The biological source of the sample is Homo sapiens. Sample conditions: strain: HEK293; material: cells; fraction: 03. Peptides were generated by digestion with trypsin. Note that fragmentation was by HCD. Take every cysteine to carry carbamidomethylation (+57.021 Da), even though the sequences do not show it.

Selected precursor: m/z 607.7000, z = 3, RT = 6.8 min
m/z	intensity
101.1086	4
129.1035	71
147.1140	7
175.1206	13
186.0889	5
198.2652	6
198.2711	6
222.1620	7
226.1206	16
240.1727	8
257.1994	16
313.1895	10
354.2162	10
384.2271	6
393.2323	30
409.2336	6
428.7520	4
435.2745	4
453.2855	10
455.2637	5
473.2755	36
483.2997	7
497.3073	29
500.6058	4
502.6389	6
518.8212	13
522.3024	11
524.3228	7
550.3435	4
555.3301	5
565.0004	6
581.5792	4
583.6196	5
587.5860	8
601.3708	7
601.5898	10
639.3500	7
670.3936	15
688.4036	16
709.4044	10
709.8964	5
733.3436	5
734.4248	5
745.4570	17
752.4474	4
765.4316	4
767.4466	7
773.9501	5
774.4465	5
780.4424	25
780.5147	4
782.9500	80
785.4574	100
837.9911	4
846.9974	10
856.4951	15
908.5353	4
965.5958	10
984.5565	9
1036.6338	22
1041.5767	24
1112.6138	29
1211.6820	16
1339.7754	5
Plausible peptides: {"KKPQKVAGGAAPSKPASAK": "almost certain"}
Mods: none
Chemical formula: C80H141N25O23
Calculated mass: 1820.0632 Da
Taxon: Homo sapiens
Matched peaks: 147.11 = y1; 473.28 = y5; 601.37 = y6; 688.40 = y7; 785.46 = y8; 393.23 = y8^2; 856.50 = y9; 428.75 = y9^2; 984.56 = y11; 1041.58 = y12; 1112.61 = y13; 1211.68 = y14; 1339.78 = y15; 670.39 = y15^2; 734.42 = y16^2; 782.95 = y17^2; 522.30 = y17^3; 847.00 = y18^2; 565.00 = y18^3; 257.20 = b2; 129.10 = b2^2; 780.51 = b7; 965.60 = b10; 483.30 = b10^2; 1036.63 = b11; 518.82 = b11^2; 837.99 = b18^2; 455.26 = y5-18; 767.45 = y8-18; 384.23 = y8-18^2; 773.95 = y17-18^2; 240.17 = b2-17; 101.11 = a1; 186.09 = internal AGG; 226.12 = internal PQ; 313.19 = internal PSK; 354.22 = internal KPQ; 453.29 = internal PQKV; 524.32 = internal PQKVA; 774.45 = y17-18^2 M+1